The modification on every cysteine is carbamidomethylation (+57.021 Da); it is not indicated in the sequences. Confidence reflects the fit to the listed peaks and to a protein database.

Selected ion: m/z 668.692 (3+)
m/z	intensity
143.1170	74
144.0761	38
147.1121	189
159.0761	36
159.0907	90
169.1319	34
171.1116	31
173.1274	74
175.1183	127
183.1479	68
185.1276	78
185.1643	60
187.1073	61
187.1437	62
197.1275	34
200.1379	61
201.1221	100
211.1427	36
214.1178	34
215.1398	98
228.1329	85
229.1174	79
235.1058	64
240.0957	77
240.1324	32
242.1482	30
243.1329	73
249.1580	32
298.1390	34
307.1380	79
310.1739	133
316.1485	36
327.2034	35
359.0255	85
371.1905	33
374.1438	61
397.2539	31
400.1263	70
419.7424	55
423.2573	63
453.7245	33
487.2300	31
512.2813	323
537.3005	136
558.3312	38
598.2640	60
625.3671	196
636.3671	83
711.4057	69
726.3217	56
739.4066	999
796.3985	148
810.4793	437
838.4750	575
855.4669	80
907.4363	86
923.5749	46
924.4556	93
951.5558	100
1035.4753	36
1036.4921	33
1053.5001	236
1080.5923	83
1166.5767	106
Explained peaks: 147.1121 y1 +K, 310.1739 y2 +Y, 423.2573 y3 +L, 537.3005 y4 +N, 636.3671 y5 +V, 796.3985 y6 +C, 924.4556 y7 +Q, 1053.5001 y8 +E, 1166.5767 y9 +I, 397.2539 b3 +[Formyl]-RLV, 512.2813 b4 +D, 625.3671 b5 +L, 739.4066 b6 +N, 838.4750 b7 +V, 419.7424 b7 2+, 951.5558 b8 +I, 1080.5923 b9 +E, 907.4363 y7-NH3, 1035.4753 y8-H2O, 810.4793 a7, 200.1379 internal LN-CO, 201.1221 internal DL-CO, 214.1178 internal NV, 215.1398 internal IE-CO, 228.1329 internal LN, 229.1174 internal DL, 243.1329 internal IE, 327.2034 internal LNV, 371.1905 internal IEQ, 487.2300 internal CVNL
Call: [Formyl]-RLVDLNVIEQCVNLYK (confidence 0.80) or none of these (confidence 0.20)
Measured neutral mass: 2003.054 Da

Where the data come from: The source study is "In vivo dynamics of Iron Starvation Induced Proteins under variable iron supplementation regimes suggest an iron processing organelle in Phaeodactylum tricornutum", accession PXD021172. Species: Phaeodactylum tricornutum. Sample details: material: cells. Digestion enzyme: trypsin. Spectrometer: Q Exactive Plus.